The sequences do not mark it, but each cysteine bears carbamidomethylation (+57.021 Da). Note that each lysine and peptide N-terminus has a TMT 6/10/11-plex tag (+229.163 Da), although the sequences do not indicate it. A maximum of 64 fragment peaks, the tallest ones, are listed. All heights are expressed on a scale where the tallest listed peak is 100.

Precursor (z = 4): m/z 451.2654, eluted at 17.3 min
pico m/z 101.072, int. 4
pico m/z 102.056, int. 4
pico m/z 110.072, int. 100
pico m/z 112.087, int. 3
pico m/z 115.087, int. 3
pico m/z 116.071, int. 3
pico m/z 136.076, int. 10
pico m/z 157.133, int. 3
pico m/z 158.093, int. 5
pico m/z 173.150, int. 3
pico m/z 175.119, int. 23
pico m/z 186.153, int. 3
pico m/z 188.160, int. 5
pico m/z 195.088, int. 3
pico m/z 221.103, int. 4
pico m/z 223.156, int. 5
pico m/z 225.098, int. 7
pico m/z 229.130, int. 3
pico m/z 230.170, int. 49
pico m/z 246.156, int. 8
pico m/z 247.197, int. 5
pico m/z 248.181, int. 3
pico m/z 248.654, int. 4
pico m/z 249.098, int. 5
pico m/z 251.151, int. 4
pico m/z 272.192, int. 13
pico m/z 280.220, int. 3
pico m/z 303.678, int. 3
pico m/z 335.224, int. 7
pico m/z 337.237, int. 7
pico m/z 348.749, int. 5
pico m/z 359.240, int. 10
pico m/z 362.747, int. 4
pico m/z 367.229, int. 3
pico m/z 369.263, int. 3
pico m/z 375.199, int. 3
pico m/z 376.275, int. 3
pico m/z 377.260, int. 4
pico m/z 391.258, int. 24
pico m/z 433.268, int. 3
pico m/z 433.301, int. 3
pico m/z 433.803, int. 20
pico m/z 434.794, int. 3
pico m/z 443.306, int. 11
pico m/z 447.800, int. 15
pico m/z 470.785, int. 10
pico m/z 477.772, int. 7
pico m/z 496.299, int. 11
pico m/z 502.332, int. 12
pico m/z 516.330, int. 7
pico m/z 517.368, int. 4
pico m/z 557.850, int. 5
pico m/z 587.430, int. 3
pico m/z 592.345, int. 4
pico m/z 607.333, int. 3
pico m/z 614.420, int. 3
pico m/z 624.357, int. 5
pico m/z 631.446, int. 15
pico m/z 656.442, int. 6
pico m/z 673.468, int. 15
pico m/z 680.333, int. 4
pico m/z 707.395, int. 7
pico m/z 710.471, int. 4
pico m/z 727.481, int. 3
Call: KHGIHM[Oxidation]QHIAR (very high)
Theoretical neutral mass: 1801.0299 Da; Precursor mass error: +1.4 ppm; Backbone bonds with an ion: 10 of 10; Measured neutral mass: 1801.032 Da
Peak annotations: imm(H) at 110.072; tag ion at 230.170; b3^2+ at 391.258; y1 at 175.119; b4^2+ at 447.800; y4 at 496.299; y3 at 359.240; y2 at 246.156; y6-64 at 707.395; b5^2+ at 516.330; y5 at 624.357; internal IH-28 at 223.156; y1-17 at 158.093; imm(Q) at 101.072; internal IH at 251.151; y4^2+ at 248.654; b2^2+ at 362.747; imm(R-17) at 112.087; internal HG at 195.088; y5-17 at 607.333; y2-17 at 229.130; b1 at 587.430

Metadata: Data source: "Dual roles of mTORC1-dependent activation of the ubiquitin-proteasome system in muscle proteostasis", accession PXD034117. Sample: Mus musculus. Recorded for this sample: material: skeletal muscle. Protein cleavage by trypsin. Spectra from Q Exactive HF.